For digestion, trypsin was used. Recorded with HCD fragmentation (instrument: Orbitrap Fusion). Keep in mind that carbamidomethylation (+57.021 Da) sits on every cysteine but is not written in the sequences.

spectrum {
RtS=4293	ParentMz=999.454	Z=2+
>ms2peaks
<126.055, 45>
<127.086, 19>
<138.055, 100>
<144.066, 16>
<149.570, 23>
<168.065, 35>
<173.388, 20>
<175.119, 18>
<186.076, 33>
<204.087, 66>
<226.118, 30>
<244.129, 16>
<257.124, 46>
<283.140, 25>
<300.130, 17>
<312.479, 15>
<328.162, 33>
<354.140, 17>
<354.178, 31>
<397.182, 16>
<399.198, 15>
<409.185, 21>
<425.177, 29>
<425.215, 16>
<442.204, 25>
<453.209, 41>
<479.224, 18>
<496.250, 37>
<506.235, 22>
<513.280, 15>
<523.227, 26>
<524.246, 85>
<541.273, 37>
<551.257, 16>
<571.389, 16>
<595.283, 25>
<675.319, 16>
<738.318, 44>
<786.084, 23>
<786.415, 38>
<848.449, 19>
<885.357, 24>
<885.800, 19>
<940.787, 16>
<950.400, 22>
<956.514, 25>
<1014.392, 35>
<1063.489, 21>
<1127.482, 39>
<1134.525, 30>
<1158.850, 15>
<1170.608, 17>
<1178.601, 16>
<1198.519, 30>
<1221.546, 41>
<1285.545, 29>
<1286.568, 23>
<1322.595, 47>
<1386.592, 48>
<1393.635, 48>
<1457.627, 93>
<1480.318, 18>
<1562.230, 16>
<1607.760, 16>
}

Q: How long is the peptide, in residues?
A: Residues: 20.

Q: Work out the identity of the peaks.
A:
y1: 175.119
y3: 409.185
y4: 523.227
y6: 738.318
y7: 885.357
y8: 1014.392
y9: 1127.482
y10: 1198.519
y11: 1285.545
y12: 1386.592
y13: 1457.627
b3: 257.124
b4: 328.162
b6: 442.204
b7: 541.273
y8-CH4SO: 950.400
y10-CH4SO: 1134.525
y11-CH4SO: 1221.546
y12-CH4SO: 1322.595
y13-CH4SO: 1393.635
b6-NH3: 425.177
b7-NH3: 524.246
b8-NH3: 595.283
a7: 513.280
internal NAGG: 300.130

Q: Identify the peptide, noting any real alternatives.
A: AANAGGVATSALEM(ox)SQNSM(ox)R
Estimated confidence: secure, 99%
Other possibilities: none

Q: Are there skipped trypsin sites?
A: None were missed.

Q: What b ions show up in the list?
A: b3, b4, b6 and b7.

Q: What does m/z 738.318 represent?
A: m/z 738.318 is due to y6, that is, the last 6 residues (SQNSMR), charge 1+.